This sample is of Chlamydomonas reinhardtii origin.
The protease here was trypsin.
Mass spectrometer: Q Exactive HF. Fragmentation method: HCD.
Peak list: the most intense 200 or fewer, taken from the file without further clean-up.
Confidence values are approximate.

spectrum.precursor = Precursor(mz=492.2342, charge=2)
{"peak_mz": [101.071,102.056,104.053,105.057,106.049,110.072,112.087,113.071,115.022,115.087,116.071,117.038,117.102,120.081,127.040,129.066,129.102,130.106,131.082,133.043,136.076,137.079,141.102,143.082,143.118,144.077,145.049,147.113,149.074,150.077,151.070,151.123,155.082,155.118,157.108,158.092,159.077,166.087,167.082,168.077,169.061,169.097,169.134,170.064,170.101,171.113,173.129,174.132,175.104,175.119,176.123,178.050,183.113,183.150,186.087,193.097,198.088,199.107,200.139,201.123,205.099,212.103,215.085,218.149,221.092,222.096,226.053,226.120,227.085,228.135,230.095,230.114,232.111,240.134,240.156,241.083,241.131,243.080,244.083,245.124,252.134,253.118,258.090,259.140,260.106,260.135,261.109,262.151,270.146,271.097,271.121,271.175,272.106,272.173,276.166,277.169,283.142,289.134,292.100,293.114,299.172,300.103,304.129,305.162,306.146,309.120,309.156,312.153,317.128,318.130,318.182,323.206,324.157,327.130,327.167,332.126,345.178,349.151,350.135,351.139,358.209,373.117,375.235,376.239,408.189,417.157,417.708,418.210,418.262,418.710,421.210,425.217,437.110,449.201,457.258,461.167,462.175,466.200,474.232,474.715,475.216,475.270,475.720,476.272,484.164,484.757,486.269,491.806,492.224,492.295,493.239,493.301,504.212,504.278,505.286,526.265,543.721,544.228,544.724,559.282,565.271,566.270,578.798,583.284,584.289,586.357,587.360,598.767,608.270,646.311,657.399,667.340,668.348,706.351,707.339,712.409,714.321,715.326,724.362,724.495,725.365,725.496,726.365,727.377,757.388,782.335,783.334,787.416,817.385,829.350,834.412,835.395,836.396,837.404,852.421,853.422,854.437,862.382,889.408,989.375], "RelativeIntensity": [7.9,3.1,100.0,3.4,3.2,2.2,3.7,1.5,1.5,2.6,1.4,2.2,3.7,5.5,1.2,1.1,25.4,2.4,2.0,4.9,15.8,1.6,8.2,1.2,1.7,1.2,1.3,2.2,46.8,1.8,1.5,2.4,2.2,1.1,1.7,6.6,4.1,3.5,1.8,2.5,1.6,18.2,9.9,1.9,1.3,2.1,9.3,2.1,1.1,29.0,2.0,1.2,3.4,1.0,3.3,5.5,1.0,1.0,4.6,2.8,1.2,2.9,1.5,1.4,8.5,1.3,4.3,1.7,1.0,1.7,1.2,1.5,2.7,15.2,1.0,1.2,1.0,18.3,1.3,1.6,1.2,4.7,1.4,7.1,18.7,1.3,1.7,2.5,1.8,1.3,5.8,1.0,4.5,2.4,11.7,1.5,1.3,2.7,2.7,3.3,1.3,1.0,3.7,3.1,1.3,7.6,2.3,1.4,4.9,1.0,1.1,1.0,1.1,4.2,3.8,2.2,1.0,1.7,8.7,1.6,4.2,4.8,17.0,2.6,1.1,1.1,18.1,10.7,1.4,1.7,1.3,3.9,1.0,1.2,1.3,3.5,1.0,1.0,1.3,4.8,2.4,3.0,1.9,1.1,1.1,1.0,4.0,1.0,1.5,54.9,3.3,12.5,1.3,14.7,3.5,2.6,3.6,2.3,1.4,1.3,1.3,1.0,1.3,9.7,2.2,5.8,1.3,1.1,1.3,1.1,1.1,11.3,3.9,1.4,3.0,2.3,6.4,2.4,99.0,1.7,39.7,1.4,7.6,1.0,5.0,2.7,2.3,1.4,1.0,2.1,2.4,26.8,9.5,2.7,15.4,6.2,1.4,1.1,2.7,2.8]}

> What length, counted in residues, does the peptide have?
The peptide has 8 residues.

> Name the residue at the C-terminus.
It is arginine (R).

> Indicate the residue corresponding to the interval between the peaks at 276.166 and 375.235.
The residue matching the gap of 99.069 is valine (V), residue mass 99.068.

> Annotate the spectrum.
* 175.119 = y(1)+ +R
* 276.166 = y(2)+ +T
* 375.235 = y(3)+ +V
* 504.278 = y(4)+ +E
* 667.340 = y(5)+ +Y
* 724.362 = y(6)+ +G
* 852.421 = y(7)+ +Q
* 260.106 = b(2)+ +MQ
* 317.128 = b(3)+ +G
* 157.108 = y(1)-H2O+
* 158.092 = y(1)-NH3+
* 259.140 = y(2)-NH3+
* 358.209 = y(3)-NH3+
* 486.269 = y(4)-H2O+
* 706.351 = y(6)-H2O+
* 707.339 = y(6)-NH3+
* 834.412 = y(7)-H2O+
* 835.395 = y(7)-NH3+
* 417.708 = y(7)-H2O++
* 243.080 = b(2)-NH3+
* 300.103 = b(3)-NH3+
* 232.111 = a(2)+
* 289.134 = a(3)+
* 173.129 = int VT-CO
* 183.113 = int VT-H2O
* 186.087 = int QG
* 193.097 = int GY-CO
* 201.123 = int VT
* 221.092 = int GY
* 293.114 = int YE
* 332.126 = int GYE-H2O
* 349.151 = int QGY
* 350.135 = int GYE
* 449.201 = int GYEV
* 101.071 = imm. Q
* 102.056 = imm. E
* 104.053 = imm. M
* 112.087 = imm. R-NH3
* 136.076 = imm. Y
* 105.057 = imm. M isotope
* 137.079 = imm. Y isotope
* 174.132 = int VT-CO isotope
* 176.123 = y(1)+ isotope
* 222.096 = int GY isotope
* 244.083 = b(2)-NH3+ isotope
* 261.109 = b(2)+ isotope
* 277.169 = y(2)+ isotope
* 318.130 = b(3)+ isotope
* 351.139 = int GYE isotope
* 376.239 = y(3)+ isotope
* 418.210 = y(7)-H2O++ isotope
* 418.710 = y(7)-H2O++ 2nd isotope
* 505.286 = y(4)+ isotope
* 668.348 = y(5)+ isotope
* 725.365 = y(6)+ isotope
* 726.365 = y(6)+ 2nd isotope
* 836.396 = y(7)-NH3+ isotope
* 837.404 = y(7)-NH3+ 2nd isotope
* 853.422 = y(7)+ isotope

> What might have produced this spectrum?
{"MQGYEVTR": "99%"}
Probably mixed in: VC[+57.0215]KPC[+57.0215]DMGTYSR (3+), giving y(2)+ 262.151, y(3)+ 425.217, y(4)+ 526.265, y(5)+ 583.284, y(6)+ 714.321, y(7)+ 829.350, y(8)+ 989.375